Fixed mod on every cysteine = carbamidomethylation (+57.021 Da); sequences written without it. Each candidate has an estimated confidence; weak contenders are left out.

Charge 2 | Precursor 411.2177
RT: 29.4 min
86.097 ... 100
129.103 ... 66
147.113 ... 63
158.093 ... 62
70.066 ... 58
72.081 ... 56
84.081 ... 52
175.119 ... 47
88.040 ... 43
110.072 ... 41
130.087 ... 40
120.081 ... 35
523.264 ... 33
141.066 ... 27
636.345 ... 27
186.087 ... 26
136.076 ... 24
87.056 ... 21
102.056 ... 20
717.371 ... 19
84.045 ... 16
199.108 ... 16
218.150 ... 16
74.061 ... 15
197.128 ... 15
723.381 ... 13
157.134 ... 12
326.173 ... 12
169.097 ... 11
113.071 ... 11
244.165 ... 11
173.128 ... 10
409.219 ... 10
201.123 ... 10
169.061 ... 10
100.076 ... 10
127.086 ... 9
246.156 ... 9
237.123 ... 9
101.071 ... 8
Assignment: NALNYAR [confident]
Theoretical neutral mass: 820.4192 Da; Mass error: +2.1 ppm; Explained intensity: 34%; Bonds covered: 5 of 6; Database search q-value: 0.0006; Stretches of unproven order: N1-A2
Peaks accounted for: 86.097 is imm(L/I); 87.056 is a1; 136.076 is imm(Y); 158.093 is a2; 169.061 is b2-NH3; 175.119 is y1; 186.087 is b2; 246.156 is y2; 409.219 is y3; 523.264 is y4; 636.345 is y5

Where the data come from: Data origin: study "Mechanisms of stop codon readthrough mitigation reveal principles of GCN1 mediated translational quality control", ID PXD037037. Organisms in this study: Caenorhabditis elegans and Homo sapiens. Proteins were proteolysed with trypsin. Instrument = Q Exactive HF; fragmentation = HCD.